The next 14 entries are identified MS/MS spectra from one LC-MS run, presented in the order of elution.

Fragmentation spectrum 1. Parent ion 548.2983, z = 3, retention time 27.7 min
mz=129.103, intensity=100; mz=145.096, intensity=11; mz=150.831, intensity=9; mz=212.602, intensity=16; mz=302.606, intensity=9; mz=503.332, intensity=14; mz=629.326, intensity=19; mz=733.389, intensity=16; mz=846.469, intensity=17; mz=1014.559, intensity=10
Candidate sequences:
1. STKPSQPALDDISKR, probability 90%
Share of listed intensity explained: 34%
Cleavages seen: 4 of 14
Precursor neutral mass: 1641.873 Da
Fragment assignments: {"503.332": "y4", "629.326": "b6", "733.389": "y6", "846.469": "y7", "1014.559": "y9"}

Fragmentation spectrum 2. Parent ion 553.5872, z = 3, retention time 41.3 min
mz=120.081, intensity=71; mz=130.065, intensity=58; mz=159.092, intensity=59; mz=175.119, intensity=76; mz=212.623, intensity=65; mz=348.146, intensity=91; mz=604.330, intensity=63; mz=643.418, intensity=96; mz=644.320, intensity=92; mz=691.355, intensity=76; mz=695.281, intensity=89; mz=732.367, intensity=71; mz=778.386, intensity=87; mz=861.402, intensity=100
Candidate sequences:
1. NRDHGDWSSNIAMR, probability 90%
Share of listed intensity explained: 49%
Cleavages seen: 5 of 13
Precursor neutral mass: 1657.740 Da
Fragment assignments: {"159.092": "immonium W", "175.119": "y1", "348.146": "b6 2+", "604.330": "y5", "691.355": "y6", "695.281": "b6", "778.386": "y7"}

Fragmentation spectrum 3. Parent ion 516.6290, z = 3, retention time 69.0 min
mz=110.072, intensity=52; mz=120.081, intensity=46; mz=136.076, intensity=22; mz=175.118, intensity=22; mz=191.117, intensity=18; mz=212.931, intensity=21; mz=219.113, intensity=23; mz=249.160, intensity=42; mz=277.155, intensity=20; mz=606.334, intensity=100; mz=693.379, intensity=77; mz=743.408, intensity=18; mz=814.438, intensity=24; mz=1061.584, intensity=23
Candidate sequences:
1. IYLPPASIPGGHGLR, probability 90%
Share of listed intensity explained: 51%
Cleavages seen: 4 of 14
Precursor neutral mass: 1546.865 Da
Fragment assignments: {"110.072": "immonium H", "136.076": "immonium Y", "175.118": "y1", "249.160": "a2", "277.155": "b2", "693.379": "y7", "1061.584": "y11"}

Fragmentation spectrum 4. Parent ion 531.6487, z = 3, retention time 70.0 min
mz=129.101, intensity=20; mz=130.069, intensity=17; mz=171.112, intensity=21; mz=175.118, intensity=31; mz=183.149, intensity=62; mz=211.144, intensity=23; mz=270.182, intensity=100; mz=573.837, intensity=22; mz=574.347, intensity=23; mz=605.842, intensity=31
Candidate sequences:
1. LGVIPIPTNRPM(+15.99)IR, probability 90%
Share of listed intensity explained: 83%
Cleavages seen: 4 of 13
Precursor neutral mass: 1591.924 Da
Fragment assignments: {"171.112": "b2", "175.118": "y1", "183.149": "internal-IP-CO", "211.144": "internal-IP", "270.182": "b3", "573.837": "y10-CH4SO 2+", "605.842": "y10 2+"}

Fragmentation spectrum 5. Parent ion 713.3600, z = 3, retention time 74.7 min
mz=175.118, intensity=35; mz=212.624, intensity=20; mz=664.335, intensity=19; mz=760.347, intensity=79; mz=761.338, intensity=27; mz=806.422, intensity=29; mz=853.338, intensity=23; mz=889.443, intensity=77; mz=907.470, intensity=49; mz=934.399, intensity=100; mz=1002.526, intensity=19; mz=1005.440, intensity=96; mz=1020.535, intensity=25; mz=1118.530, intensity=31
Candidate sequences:
1. HIDQVAAATLLASSPTEEER, probability 90%
Share of listed intensity explained: 89%
Cleavages seen: 8 of 19
Precursor neutral mass: 2137.058 Da
Fragment assignments: {"175.118": "y1", "664.335": "b6", "760.347": "y6", "806.422": "b8", "889.443": "b9-H2O", "907.470": "b9", "934.399": "y8", "1002.526": "b10-H2O", "1005.440": "y9", "1020.535": "b10", "1118.530": "y10"}

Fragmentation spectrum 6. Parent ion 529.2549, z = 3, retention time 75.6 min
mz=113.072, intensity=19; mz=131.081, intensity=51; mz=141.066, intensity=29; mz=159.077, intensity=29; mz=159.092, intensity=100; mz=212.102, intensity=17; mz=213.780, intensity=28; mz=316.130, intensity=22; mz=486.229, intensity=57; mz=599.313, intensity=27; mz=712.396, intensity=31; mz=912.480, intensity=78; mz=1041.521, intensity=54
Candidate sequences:
1. GTAEWEAELLDSHK, probability 90%
Share of listed intensity explained: 91%
Cleavages seen: 6 of 13
Precursor neutral mass: 1584.743 Da
Fragment assignments: {"131.081": "a2", "141.066": "b2-H2O", "159.077": "b2", "159.092": "immonium W", "212.102": "b3-H2O", "316.130": "internal-EW", "486.229": "y4", "599.313": "y5", "712.396": "y6", "912.480": "y8", "1041.521": "y9"}

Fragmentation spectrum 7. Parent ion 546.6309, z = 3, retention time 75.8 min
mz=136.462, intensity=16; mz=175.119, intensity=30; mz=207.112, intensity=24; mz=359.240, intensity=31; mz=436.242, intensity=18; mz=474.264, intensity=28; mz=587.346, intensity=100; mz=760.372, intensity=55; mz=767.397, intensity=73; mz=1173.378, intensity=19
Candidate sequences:
1. IGDRPIDFHLDALR, probability 90%
Share of listed intensity explained: 71%
Cleavages seen: 5 of 13
Precursor neutral mass: 1636.871 Da
Fragment assignments: {"175.119": "y1", "359.240": "y3", "436.242": "y7 2+", "474.264": "y4", "587.346": "y5", "767.397": "b7"}

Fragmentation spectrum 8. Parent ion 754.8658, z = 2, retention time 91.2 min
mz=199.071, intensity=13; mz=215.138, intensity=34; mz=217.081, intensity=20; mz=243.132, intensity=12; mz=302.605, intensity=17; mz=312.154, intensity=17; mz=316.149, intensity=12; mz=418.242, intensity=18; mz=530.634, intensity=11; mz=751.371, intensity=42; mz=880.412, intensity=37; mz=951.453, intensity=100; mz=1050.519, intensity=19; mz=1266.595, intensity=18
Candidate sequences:
1. ELSEVAEAFDAATR, probability 90%
Share of listed intensity explained: 92%
Cleavages seen: 6 of 13
Precursor neutral mass: 1507.717 Da
Fragment assignments: {"199.071": "internal-SE-H2O", "215.138": "a2", "217.081": "internal-SE", "243.132": "b2", "312.154": "b3-H2O", "316.149": "internal-SEV", "418.242": "y4", "751.371": "y7", "880.412": "y8", "951.453": "y9", "1050.519": "y10", "1266.595": "y12"}

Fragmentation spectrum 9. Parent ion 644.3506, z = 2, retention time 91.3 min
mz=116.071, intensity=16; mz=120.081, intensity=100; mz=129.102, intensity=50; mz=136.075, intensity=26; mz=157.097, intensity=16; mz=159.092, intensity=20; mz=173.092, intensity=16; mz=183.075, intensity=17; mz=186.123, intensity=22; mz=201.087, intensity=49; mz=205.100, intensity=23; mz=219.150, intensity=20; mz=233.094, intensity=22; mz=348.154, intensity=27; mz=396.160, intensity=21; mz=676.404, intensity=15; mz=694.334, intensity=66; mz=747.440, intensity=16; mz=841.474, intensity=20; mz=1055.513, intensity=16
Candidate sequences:
1. EAFVGLLADAGKP, probability 90%
Share of listed intensity explained: 57%
Cleavages seen: 4 of 12
Precursor neutral mass: 1286.687 Da
Fragment assignments: {"116.071": "y1", "120.081": "immonium F", "129.102": "internal-VG-CO", "157.097": "internal-VG", "173.092": "a2", "183.075": "b2-H2O", "186.123": "internal-GK", "201.087": "b2", "348.154": "b3", "841.474": "y9"}

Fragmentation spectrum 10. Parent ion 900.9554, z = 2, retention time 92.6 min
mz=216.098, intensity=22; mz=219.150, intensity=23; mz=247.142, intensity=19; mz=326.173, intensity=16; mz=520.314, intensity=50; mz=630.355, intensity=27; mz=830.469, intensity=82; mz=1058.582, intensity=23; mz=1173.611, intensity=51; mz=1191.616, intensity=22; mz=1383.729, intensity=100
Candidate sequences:
1. TNSDPIDDISIGGEVIR, probability 90%
Share of listed intensity explained: 70%
Cleavages seen: 6 of 16
Precursor neutral mass: 1799.896 Da
Fragment assignments: {"216.098": "b2", "630.355": "y6", "830.469": "y8", "1058.582": "y10", "1173.611": "y11", "1383.729": "y13"}

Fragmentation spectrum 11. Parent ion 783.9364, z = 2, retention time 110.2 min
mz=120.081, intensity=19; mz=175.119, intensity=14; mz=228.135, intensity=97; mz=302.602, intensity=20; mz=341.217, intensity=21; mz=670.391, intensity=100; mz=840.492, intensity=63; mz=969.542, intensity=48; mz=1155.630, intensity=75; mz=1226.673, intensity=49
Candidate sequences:
1. LNLAWEGIPGIVER, probability 99%
Share of listed intensity explained: 92%
Cleavages seen: 7 of 13
Precursor neutral mass: 1565.858 Da
Fragment assignments: {"175.119": "y1", "228.135": "b2", "341.217": "b3", "670.391": "y6", "840.492": "y8", "969.542": "y9", "1155.630": "y10", "1226.673": "y11"}

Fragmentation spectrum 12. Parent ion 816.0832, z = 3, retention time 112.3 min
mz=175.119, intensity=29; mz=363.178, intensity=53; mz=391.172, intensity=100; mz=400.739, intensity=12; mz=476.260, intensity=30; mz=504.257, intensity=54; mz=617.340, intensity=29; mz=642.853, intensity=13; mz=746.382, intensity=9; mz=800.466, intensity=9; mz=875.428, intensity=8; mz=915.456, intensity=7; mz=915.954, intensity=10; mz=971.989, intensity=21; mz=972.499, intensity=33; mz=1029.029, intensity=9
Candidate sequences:
1. (-17.03)-QAAHLIEEATDAAAVGDLAGLRDR, probability 90%
Share of listed intensity explained: 90%
Cleavages seen: 9 of 23
Precursor neutral mass: 2445.228 Da
Fragment assignments: {"175.119": "y1", "363.178": "a4", "391.172": "b4", "400.739": "y7 2+", "476.260": "a5", "504.257": "b5", "617.340": "b6", "642.853": "y13 2+", "746.382": "b7", "800.466": "y7", "875.428": "b8", "915.456": "y18 2+", "915.954": "b19 2+", "971.989": "y19 2+"}

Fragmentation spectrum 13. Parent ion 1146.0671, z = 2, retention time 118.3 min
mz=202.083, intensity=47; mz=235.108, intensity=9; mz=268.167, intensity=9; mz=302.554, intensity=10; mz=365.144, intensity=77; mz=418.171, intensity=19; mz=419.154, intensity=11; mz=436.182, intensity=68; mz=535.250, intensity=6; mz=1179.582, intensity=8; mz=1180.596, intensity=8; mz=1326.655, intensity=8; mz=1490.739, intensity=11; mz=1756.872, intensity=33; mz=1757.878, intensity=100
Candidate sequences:
1. SNYAVPGLYFYDNDVIEIAK, probability 90%
Share of listed intensity explained: 70%
Cleavages seen: 6 of 19
Precursor neutral mass: 2290.120 Da
Fragment assignments: {"202.083": "b2", "235.108": "internal-YA", "268.167": "internal-AVP", "365.144": "b3", "418.171": "b4-H2O", "419.154": "b4-NH3", "436.182": "b4", "535.250": "b5", "1179.582": "y10", "1326.655": "y11", "1756.872": "y15"}

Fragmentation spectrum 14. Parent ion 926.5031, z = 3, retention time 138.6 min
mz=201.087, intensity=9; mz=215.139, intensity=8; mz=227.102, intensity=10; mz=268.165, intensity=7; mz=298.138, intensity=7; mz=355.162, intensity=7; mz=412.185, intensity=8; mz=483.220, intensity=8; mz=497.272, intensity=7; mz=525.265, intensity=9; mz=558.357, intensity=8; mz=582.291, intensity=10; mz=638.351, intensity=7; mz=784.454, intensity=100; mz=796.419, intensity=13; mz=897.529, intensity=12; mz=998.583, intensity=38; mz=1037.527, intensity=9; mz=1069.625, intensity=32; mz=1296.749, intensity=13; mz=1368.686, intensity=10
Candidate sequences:
1. LTPEQQVGDSLAELGGLATLPEANIIK, probability 90%
Share of listed intensity explained: 87%
Cleavages seen: 8 of 26
Precursor neutral mass: 2776.487 Da
Fragment assignments: {"201.087": "internal-AE", "215.139": "b2", "227.102": "internal-PE", "298.138": "internal-PEA", "355.162": "internal-PEQ", "412.185": "internal-PEAN", "483.220": "internal-PEQQ", "525.265": "internal-PEANI", "558.357": "y5", "638.351": "internal-PEANII", "784.454": "y7", "796.419": "b7", "897.529": "y8", "998.583": "y9", "1069.625": "y10", "1296.749": "y13"}

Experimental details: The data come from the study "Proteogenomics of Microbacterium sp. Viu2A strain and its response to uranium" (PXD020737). Sampled organism(s): Microbacterium sp. The sample: strain: Viu2A. enzyme=trypsin. The mass spectrometer used for acquisition was Q Exactive HF.